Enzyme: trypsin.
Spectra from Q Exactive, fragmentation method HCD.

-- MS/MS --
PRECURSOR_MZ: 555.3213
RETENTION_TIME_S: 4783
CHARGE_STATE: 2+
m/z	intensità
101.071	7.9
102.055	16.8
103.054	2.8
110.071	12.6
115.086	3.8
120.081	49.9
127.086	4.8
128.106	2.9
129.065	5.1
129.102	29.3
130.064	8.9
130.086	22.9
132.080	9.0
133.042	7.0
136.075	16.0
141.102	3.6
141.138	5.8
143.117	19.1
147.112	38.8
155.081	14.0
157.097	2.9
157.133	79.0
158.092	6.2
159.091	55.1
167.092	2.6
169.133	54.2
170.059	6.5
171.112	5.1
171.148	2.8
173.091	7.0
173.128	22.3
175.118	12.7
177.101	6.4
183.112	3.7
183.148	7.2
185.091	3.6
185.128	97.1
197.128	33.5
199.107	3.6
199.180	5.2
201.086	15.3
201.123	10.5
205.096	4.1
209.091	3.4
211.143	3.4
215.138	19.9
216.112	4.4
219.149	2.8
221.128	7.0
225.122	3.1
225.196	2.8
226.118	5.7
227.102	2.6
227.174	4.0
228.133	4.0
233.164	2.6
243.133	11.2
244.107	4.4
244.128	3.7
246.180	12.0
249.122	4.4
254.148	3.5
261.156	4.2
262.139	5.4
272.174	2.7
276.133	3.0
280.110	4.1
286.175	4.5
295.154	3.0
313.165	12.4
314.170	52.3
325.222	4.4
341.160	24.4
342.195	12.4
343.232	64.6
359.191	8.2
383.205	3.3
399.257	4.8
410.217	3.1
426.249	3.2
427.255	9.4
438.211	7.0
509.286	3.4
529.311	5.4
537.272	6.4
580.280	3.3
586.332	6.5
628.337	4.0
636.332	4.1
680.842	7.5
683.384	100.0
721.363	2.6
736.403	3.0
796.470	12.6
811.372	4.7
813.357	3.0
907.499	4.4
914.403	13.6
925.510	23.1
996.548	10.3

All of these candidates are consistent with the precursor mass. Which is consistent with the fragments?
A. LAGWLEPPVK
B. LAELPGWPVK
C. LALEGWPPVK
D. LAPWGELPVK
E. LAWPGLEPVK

B. Series b and y, matched ions: 6 for A, 13 for B, 9 for C, 6 for D and 6 for E.

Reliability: 99%
Peaks accounted for: 147.112 -> y(1), 246.180 -> y(2), 343.232 -> y(3), 529.311 -> y(4), 586.332 -> y(5), 683.384 -> y(6), 342.195 -> y(6)++, 796.470 -> y(7), 925.510 -> y(8), 996.548 -> y(9), 185.128 -> b(2), 314.170 -> b(3), 427.255 -> b(4), 129.102 -> y(1)-H2O, 130.086 -> y(1)-NH3, 325.222 -> y(3)-H2O, 907.499 -> y(8)-H2O, 157.133 -> a(2), 286.175 -> a(3), 399.257 -> a(4), 127.086 -> int PG-CO, 155.081 -> int PG, 169.133 -> int PV-CO, 173.091 -> int AE-CO, 183.148 -> int LP-CO, 197.128 -> int PV, 201.086 -> int AE, 211.143 -> int LP, 215.138 -> int EL-CO, 216.112 -> int GW-CO, 225.122 -> int EL-H2O, 243.133 -> int EL, 244.107 -> int GW, 341.160 -> int PGW, 383.205 -> int WPV, 438.211 -> int PGWP, 102.055 -> immonium E, 159.091 -> immonium W